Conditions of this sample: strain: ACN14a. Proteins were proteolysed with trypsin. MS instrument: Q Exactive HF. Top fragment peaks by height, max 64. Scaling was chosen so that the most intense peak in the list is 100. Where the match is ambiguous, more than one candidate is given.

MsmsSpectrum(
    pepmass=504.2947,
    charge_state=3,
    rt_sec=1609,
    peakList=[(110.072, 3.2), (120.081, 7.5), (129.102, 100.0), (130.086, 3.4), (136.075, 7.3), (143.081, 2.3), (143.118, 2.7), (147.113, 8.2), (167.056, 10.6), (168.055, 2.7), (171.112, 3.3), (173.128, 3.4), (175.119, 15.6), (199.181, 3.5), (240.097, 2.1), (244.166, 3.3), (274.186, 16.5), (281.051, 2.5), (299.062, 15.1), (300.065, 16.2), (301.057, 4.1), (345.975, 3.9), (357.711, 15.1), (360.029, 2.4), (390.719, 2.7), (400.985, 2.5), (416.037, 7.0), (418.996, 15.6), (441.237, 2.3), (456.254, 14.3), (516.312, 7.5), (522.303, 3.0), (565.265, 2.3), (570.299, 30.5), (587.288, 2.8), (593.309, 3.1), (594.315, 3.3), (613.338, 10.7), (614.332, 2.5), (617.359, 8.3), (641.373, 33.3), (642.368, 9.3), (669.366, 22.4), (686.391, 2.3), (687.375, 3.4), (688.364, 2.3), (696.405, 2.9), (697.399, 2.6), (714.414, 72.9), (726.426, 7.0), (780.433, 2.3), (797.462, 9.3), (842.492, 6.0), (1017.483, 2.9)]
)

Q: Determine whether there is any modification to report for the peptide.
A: No modifications to list.

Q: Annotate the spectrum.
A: 175.119 (y1 +R), 274.186 (y2 +V), 516.312 (y4 +LE), 617.359 (y5 +T), 714.414 (y6 +P), 357.711 (y6^2+), 642.368 (y11^2+), 456.254 (b4), 570.299 (b5 +N), 669.366 (b6 +V), 797.462 (b7 +K), 696.405 (y6-H2O), 780.433 (b7-NH3), 390.719 (b7-NH3^2+), 641.373 (a6), 441.237 (int. PTLE)

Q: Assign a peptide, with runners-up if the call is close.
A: RALDNVKPTLEVR
Reliability: 0.99

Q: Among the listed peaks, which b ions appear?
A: b4, b5, b6 and b7.